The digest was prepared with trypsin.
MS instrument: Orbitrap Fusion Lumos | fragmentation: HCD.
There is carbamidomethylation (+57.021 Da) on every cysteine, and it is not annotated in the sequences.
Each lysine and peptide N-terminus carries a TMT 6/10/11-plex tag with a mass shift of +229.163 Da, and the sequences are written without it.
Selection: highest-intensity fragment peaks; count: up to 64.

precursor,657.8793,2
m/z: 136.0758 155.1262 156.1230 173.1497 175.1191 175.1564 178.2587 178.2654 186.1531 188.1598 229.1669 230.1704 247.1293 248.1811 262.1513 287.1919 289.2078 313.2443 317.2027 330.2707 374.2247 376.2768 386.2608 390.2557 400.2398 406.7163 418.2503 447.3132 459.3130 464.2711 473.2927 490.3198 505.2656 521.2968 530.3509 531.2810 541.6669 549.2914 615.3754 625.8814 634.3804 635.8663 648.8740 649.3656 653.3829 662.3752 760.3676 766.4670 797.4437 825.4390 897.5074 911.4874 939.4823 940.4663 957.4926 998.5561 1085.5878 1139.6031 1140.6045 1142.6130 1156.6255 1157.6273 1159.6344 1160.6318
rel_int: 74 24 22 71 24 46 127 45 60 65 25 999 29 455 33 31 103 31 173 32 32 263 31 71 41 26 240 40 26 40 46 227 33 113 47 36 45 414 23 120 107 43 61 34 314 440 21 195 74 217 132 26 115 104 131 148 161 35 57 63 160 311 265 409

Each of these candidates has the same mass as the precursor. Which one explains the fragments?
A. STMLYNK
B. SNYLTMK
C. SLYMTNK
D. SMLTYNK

Answer: A

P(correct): 0.99
Peak assignments:
136.0758,imm. Y
230.1704,cleaved tag
289.2078,a(1)
317.2027,b(1)
376.2768,y(1)
390.2557,a(2)
400.2398,b(2)-18
418.2503,b(2)
473.2927,y(2)-17
490.3198,y(2)
521.2968,a(3)
531.2810,b(3)-18
549.2914,b(3)
634.3804,a(4)
648.8740,precursor-18^2
649.3656,precursor-17^2
653.3829,y(3)
662.3752,b(4)
766.4670,y(4)
797.4437,a(5)
825.4390,b(5)
897.5074,y(5)
911.4874,a(6)
939.4823,b(6)
998.5561,y(6)